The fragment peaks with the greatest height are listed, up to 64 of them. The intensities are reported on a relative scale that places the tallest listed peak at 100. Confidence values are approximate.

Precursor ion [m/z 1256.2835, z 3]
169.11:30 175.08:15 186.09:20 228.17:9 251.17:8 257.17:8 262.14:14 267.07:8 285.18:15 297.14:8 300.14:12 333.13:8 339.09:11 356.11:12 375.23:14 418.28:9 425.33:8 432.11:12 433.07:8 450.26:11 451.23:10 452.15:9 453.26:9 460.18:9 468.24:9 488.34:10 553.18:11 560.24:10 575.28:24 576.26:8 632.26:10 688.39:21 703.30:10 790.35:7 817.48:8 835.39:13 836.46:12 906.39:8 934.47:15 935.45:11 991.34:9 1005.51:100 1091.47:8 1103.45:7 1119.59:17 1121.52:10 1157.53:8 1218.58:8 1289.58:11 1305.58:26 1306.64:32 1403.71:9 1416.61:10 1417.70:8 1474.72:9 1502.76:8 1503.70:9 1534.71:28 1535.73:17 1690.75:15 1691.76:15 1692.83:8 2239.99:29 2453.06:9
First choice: KALHEANAVGQVAGGVPAMC[+57.0215]DGVTQGQDGMELSLLSR, probability 99%
Modifications: carbamidomethylation on C20; Chemical formula: C156H260N48O54S3; Mass error: +1.3 ppm; Intensity explained: 60%; Protein match: Phosphogluconate dehydratase (edd, P0ADF7)
Peak annotations:
169.11 30 ?
175.08 15 y1
186.09 20 ?
228.17 9 ?
251.17 8 ?
257.17 8 ?
262.14 14 y2
267.07 8 ?
285.18 15 a3
297.14 8 ?
300.14 12 ?
333.13 8 ?
339.09 11 ?
356.11 12 ?
375.23 14 y3
418.28 9 b8(2+)
425.33 8 ?
432.11 12 ?
433.07 8 ?
450.26 11 b4
451.23 10 ?
452.15 9 ?
453.26 9 ?
460.18 9 ?
468.24 9 b9(2+)
488.34 10 y4
553.18 11 ?
560.24 10 b11(2+)
575.28 24 y5
576.26 8 y5 13C
632.26 10 b6-H2O
688.39 21 y6
703.30 10 ?
790.35 7 ?
817.48 8 ?
835.39 13 b8
836.46 12 ?
906.39 8 a9
934.47 15 b9
935.45 11 b9 13C
991.34 9 ?
1005.51 100 y9
1091.47 8 a11
1103.45 7 y10-NH3
1119.59 17 b11
1121.52 10 ?
1157.53 8 ?
1218.58 8 b12
1289.58 11 b13
1305.58 26 y12
1306.64 32 ?
1403.71 9 b15
1416.61 10 y13-NH3
1417.70 8 y13-NH3 13C
1474.72 9 a16
1502.76 8 b16
1503.70 9 b16 13C
1534.71 28 y14
1535.73 17 y14 13C
1690.75 15 y16
1691.76 15 y16 13C
1692.83 8 ?
2239.99 29 ?
2453.06 9 ?

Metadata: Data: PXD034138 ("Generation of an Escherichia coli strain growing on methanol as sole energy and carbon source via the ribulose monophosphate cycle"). The sample was prepared from Escherichia coli. Sample conditions: material: cells. Protein digestion was performed with trypsin. Tandem mass spectra were obtained on Orbitrap Fusion Lumos. Low-resolution MS/MS; allow 0.5 m/z on fragment masses.